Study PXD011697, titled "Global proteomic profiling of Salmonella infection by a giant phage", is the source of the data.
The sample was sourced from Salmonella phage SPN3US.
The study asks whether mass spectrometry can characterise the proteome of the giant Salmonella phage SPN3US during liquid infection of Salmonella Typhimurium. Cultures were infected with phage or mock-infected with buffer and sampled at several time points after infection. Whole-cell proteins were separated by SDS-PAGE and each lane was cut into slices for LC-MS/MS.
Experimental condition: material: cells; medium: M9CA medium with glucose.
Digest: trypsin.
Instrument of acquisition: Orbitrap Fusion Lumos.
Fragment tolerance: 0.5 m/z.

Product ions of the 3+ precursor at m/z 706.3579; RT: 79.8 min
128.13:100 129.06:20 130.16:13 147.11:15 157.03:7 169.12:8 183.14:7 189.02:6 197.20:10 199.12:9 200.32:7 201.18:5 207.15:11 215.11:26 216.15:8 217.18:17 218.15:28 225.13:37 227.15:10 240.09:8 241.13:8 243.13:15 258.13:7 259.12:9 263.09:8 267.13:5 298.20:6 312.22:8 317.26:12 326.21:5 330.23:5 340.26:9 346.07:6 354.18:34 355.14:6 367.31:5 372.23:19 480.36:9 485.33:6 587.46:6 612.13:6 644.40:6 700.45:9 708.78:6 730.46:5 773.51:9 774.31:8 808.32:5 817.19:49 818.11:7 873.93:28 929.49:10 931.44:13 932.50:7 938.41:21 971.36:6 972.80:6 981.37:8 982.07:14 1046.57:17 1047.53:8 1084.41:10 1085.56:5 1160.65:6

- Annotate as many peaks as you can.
  147.11 y1+ | 218.15 y2+ | 317.26 y3+ | 931.44 y8+ | 1046.57 y9+ | 708.78 y12++ | 773.51 y13++ | 817.19 y14++ | 873.93 y15++ | 938.41 y16++ | 243.13 b2+ | 372.23 b3+ | 485.33 b4+ | 225.13 b2-H2O+ | 354.18 b3-H2O+ | 128.13 a1+ | 215.11 a2+ | 355.14 b3-H2O+ 13C | 932.50 y8+ 13C | 1047.53 y9+ 13C

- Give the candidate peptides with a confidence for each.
  1) [Acetyl]-ISELSEEQIDTLRDEVAK, probability 85%

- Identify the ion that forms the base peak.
  Peak m/z 128.13 -> a1+: the first residue (I), charge 1+, minus CO.

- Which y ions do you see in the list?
  y1, y2, y3, y8, y9, y12, y13, y14, y15 and y16.

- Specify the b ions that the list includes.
  b2, b3 and b4.